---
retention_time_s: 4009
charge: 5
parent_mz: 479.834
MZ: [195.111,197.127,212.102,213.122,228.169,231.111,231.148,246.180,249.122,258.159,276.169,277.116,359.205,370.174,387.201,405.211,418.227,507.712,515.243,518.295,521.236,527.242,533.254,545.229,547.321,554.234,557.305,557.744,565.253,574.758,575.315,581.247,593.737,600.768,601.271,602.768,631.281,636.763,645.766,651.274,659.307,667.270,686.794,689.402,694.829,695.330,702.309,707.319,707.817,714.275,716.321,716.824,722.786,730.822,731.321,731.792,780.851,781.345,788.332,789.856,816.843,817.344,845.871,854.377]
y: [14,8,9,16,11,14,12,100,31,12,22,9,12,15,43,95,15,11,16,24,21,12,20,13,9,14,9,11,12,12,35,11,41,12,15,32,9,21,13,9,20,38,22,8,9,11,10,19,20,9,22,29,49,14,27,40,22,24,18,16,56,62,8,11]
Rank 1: KFELGLEFPNLPYYIDGDVK with a calcium ion in place of two protons (+37.947 Da); the site is not settled [0.90]
Protein match: Glutathione S-transferase class-mu 26 kDa isozyme (P08515) | Position in protein: 45-64 | Species: Schistosoma japonicum
Fragment annotation:
  212.102 int(PN)
  228.169 y2-H2O
  246.180 y2
  249.122 int(FE-CO)
  258.159 b2-H2O
  276.169 b2
  277.116 int(FE)
  387.201 b3-H2O
  405.211 b3
  418.227 y4
  518.295 b4
  545.229 y9-H2O^2+
  547.321 a5
  554.234 y9^2+
  557.305 b5-H2O
  575.315 b5
  707.319 y12-H2O^2+
  707.817 y12-H2O^2+ 13C
  716.321 y12^2+
  716.824 y12^2+ 13C
  780.851 y13-H2O^2+
  781.345 y13-NH3^2+
  789.856 y13^2+
  845.871 y14-NH3^2+
  854.377 y14^2+

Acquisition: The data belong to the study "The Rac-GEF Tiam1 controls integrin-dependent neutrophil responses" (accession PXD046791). Material from Mus musculus was analysed. The study asks how the Rac-GEF Tiam1 controls neutrophil adhesion, migration and effector responses. Proteins binding nucleotide-free GST-Rac1-G15A were pulled down from fMLP-stimulated wild type and Tiam1 knockout mouse neutrophils and identified by mass spectrometry. Conditions of this sample: material: neutrophils; treatment: fMLP; bait GST-Rac1-G15A; extract: GST-Rac1-G15A pull-down, high-pH reversed-phase fractions. Protease used: trypsin. Peptides were fragmented with HCD and the spectra were recorded on Orbitrap Fusion Lumos.